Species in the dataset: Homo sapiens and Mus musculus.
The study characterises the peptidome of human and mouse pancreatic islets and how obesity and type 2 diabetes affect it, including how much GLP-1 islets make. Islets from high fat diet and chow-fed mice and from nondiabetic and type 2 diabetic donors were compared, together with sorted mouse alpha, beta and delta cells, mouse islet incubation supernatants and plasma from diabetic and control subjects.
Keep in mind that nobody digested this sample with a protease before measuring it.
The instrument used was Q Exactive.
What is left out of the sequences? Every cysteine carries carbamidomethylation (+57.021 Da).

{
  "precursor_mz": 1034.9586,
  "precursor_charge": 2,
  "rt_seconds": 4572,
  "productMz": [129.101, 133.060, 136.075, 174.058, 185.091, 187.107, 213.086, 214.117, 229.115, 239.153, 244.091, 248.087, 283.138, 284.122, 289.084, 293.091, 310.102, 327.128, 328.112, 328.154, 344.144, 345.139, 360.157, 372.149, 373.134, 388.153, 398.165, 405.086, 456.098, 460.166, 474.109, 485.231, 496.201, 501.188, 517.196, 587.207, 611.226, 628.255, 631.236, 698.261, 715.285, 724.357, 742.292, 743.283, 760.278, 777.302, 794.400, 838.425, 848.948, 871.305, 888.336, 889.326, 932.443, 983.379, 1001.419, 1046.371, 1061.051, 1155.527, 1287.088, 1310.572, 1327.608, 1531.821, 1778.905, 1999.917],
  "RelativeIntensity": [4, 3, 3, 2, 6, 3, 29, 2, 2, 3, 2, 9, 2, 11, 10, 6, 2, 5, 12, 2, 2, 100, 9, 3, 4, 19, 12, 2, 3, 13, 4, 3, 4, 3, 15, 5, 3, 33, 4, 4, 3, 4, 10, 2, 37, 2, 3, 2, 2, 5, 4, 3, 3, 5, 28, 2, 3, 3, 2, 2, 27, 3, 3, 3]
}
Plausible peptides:
1. (+42.01)-MDVENEQILNVNPADPDN, probability 0.99
Modified residues: acetylation on the N-terminus | Elemental formula: C85H133N23O35S | Precursor mass error: -1.4 ppm | Backbone bonds with an ion: 14 of 17 | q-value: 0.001 | From protein: Programmed cell death protein 4 (PDCD4, Q53EL6) | Species: Homo sapiens | Neutral mass: 2067.903 Da | Order not fixed by the main ion series: L9-V11, P13-A14
Explained peaks:
y1: 133.060
b1: 174.058
DP-CO internal: 185.091
DP internal: 213.086
NV internal: 214.117
VE internal: 229.115
EN internal: 244.091
y2: 248.087
NPA internal: 283.138
PAD internal: 284.122
b2: 289.084
y3-H2O: 327.128
y3-NH3: 328.112
DVE internal: 344.144
y3: 345.139
a3: 360.157
NEQ internal: 372.149
ENE internal: 373.134
b3: 388.153
NPAD internal: 398.165
y4: 460.166
NEQI internal: 485.231
PADPD internal: 496.201
ENEQ internal: 501.188
b4: 517.196
y6-NH3: 611.226
y6: 628.255
b5: 631.236
y7: 742.292
b6: 760.278
b7-NH3: 871.305
b7: 888.336
b8: 1001.419
b11: 1327.608